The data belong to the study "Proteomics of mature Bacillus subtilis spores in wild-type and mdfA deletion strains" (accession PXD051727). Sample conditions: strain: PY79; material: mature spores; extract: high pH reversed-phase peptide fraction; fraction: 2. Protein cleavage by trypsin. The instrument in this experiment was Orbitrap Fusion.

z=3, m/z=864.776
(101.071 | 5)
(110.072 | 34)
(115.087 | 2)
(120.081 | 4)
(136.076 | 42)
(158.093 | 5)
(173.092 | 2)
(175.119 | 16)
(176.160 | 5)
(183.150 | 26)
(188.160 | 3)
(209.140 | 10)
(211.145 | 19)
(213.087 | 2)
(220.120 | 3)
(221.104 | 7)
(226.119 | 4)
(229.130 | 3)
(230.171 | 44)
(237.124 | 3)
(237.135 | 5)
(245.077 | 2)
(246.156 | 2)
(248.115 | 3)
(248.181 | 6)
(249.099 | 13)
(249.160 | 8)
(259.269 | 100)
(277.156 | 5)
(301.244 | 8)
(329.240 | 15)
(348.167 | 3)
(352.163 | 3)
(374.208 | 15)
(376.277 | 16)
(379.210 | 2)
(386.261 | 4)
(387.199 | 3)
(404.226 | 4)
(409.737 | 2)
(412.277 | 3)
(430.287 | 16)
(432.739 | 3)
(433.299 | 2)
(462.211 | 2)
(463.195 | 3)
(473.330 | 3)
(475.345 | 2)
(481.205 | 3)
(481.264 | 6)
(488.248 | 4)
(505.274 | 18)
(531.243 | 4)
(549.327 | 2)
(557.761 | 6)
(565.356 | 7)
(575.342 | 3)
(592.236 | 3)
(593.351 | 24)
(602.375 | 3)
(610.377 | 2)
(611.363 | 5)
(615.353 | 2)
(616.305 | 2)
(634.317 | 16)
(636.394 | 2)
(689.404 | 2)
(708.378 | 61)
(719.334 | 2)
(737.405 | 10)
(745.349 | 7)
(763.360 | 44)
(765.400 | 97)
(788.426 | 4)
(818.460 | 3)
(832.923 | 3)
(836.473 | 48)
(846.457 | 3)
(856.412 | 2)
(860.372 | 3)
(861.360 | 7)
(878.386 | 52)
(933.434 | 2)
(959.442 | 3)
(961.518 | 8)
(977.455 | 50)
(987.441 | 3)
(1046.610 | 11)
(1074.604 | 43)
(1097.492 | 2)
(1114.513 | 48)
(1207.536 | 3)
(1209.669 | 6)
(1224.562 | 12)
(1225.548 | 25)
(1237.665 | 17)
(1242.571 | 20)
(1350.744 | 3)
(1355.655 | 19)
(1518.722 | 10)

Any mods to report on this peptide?
Yes. To report: a TMT 6/10/11-plex tag on the N-terminus, deamidation on N4 and deamidation on N14.

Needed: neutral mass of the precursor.
It comes to 2591.306 Da, via (m/z − 1.00728) × 3.

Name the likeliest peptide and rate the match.
(+229.16)-VTYN(+0.98)GVPIYIQHVN(+0.98)EETGTAR (confidence 99%)

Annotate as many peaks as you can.
| m/z | ion |
|---|---|
| 175.119 | y1 |
| 246.156 | y2 |
| 404.226 | y4 |
| 505.274 | y5 |
| 634.317 | y6 |
| 763.360 | y7 |
| 878.386 | y8 |
| 977.455 | y9 |
| 1114.513 | y10 |
| 557.761 | y10^2 |
| 1242.571 | y11 |
| 1355.655 | y12 |
| 1518.722 | y13 |
| 329.240 | b1 |
| 430.287 | b2 |
| 593.351 | b3 |
| 708.378 | b4 |
| 765.400 | b5 |
| 961.518 | b7 |
| 1074.604 | b8 |
| 1237.665 | b9 |
| 1350.744 | b10 |
| 158.093 | y1-NH3 |
| 229.130 | y2-NH3 |
| 387.199 | y4-NH3 |
| 488.248 | y5-NH3 |
| 616.305 | y6-H2O |
| 745.349 | y7-H2O |
| 860.372 | y8-H2O |
| 861.360 | y8-NH3 |
| 959.442 | y9-H2O |
| 1097.492 | y10-NH3 |
| 1224.562 | y11-H2O |
| 1225.548 | y11-NH3 |
| 856.412 | y15-NH3^2 |
| 412.277 | b2-H2O |
| 575.342 | b3-H2O |
| 846.457 | b6-H2O |
| 301.244 | a1 |
| 565.356 | a3 |
| 737.405 | a5 |
| 1046.610 | a8 |
| 1209.669 | a9 |
| 173.092 | internal TA |
| 183.150 | internal PI-CO |
| 209.140 | internal HV-CO |
| 211.145 | internal PI |
| 237.135 | internal HV |
| 245.077 | internal N(+0.98)E |
| 249.160 | internal IY-CO |
| 277.156 | internal IY |
| 352.163 | internal HVN(+0.98) |
| 374.208 | internal PIY |
| 379.210 | internal IQH |
| 481.205 | internal HVN(+0.98)E |
| 615.353 | internal PIYIQ |
| 101.071 | imm. Q |
| 110.072 | imm. H |
| 136.076 | imm. Y |
| 230.171 | cleaved tag |

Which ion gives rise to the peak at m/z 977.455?
Ion: y9. m/z: 977.455. Corresponds to the last 9 residues (VNEETGTAR), charge 1+.